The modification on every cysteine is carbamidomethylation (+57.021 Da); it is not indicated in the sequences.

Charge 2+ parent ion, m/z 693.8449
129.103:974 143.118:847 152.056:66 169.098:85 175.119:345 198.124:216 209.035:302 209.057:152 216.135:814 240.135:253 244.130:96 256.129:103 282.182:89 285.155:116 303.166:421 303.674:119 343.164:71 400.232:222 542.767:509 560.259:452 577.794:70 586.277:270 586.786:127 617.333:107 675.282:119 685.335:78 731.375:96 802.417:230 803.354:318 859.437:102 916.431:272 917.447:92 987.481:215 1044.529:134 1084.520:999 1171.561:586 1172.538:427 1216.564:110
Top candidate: SKSPALQDCPQR - 99%
Matched intensity: 59% | Bond coverage: 10 of 11 | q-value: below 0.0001 | Residues whose order the peaks leave open: S1-K2
Peaks accounted for: [(169.10, "int. PA"), (175.12, "y(1)"), (198.12, "b(2)-18"), (216.14, "b(2)"), (256.13, "int. SPA"), (282.18, "int. PAL"), (285.16, "b(3)-18"), (303.17, "b(3)"), (400.23, "y(3)"), (542.77, "b(10)(2+)"), (560.26, "y(4)"), (586.28, "y(10)(2+)"), (675.28, "y(5)"), (685.34, "p-17(2+)"), (803.35, "y(6)"), (916.43, "y(7)"), (987.48, "y(8)"), (1084.52, "b(10)"), (1171.56, "y(10)")]

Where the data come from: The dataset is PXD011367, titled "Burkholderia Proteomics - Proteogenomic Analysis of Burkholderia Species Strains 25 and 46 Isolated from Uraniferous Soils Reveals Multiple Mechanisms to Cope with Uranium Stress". Organism: Burkholderia sp. H5.7(2011). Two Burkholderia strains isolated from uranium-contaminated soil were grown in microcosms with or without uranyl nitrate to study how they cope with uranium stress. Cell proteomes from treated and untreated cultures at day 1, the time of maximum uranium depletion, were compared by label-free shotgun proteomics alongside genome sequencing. The sample: strain: SRS-46; genome: SAMN08567954; material: cells; treatment: uranyl nitrate; dose: 1000 µM uranium; time: 1 day; medium: 4 M medium with 0.04% yeast extract. enzyme=trypsin. Data acquired on Q Exactive.